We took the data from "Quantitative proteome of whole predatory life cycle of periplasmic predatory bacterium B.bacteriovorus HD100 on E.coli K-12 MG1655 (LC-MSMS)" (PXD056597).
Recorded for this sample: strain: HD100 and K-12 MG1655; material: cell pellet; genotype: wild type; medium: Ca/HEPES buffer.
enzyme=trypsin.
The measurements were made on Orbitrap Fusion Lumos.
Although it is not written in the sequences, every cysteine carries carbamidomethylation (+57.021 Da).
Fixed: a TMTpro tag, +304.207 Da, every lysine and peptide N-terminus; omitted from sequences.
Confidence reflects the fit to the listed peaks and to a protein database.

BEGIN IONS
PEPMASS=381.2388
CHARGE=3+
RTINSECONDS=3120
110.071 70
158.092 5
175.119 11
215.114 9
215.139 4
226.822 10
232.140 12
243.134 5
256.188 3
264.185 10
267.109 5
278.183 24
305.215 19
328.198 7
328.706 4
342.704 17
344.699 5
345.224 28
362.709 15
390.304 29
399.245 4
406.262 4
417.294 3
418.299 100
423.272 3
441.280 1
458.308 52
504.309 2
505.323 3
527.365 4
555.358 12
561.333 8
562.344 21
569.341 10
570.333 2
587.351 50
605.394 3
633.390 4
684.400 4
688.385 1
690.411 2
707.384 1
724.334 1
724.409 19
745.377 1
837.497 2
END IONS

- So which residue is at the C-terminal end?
  Arginine [R].

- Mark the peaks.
  175.119 (y1) | 232.140 (y2) | 345.224 (y3) | 458.308 (y4) | 587.351 (y5) | 724.409 (y6) | 362.709 (y6^2) | 418.299 (b1) | 555.358 (b2) | 278.183 (b2^2) | 684.400 (b3) | 342.704 (b3^2) | 399.245 (b4^2) | 158.092 (y1-NH3) | 215.114 (y2-NH3) | 328.198 (y3-NH3) | 441.280 (y4-NH3) | 569.341 (y5-H2O) | 707.384 (y6-NH3) | 390.304 (a1) | 527.365 (a2) | 215.139 (int. EL-CO) | 243.134 (int. EL) | 267.109 (int. HE) | 110.071 (Imm-H) | 305.215 (tag ion)

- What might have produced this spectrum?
  IHELIGR
Confidence: 99%

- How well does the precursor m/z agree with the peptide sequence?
  The mass error is +0.5 ppm, as the calculated m/z is 381.2386.